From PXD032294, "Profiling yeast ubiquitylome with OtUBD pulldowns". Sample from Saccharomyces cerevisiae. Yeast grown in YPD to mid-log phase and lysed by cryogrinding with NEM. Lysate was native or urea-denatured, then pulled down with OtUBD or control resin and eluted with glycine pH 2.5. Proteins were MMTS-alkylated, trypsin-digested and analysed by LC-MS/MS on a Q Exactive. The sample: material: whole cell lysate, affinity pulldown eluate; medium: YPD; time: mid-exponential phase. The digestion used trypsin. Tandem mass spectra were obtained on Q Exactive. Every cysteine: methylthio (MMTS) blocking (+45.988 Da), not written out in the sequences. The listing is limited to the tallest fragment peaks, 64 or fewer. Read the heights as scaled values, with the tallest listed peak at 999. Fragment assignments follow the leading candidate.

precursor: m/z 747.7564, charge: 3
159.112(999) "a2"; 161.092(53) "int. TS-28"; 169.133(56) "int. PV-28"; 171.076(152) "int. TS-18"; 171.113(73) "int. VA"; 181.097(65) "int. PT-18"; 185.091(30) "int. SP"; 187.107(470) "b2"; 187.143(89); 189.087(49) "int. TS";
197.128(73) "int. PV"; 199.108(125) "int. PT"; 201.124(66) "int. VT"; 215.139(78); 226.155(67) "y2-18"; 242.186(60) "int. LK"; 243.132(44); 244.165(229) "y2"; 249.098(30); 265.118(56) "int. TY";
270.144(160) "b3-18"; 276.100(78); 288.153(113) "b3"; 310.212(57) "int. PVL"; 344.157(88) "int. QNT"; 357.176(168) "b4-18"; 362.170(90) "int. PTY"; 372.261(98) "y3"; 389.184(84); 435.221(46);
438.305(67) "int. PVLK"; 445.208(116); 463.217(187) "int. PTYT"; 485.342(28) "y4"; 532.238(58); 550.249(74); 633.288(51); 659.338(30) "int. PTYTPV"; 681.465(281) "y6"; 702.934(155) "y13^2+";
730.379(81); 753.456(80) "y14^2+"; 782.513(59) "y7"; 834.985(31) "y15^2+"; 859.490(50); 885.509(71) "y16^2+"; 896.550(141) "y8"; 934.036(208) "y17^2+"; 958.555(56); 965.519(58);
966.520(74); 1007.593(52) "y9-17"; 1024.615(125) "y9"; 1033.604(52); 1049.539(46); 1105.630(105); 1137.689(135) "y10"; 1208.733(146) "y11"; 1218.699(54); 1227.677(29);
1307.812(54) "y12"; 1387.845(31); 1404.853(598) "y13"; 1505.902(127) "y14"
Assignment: SVTSPTYTPVALQNTPVLKPK 99%
Modifications: none
Molecular formula: C102H169N25O31
Error: +2.6 ppm
Backbone bonds with an ion: 17 of 20
Protein: Protein ECM25 (ECM25, P32525)
Species: Saccharomyces cerevisiae
Observed mass: 2240.247 Da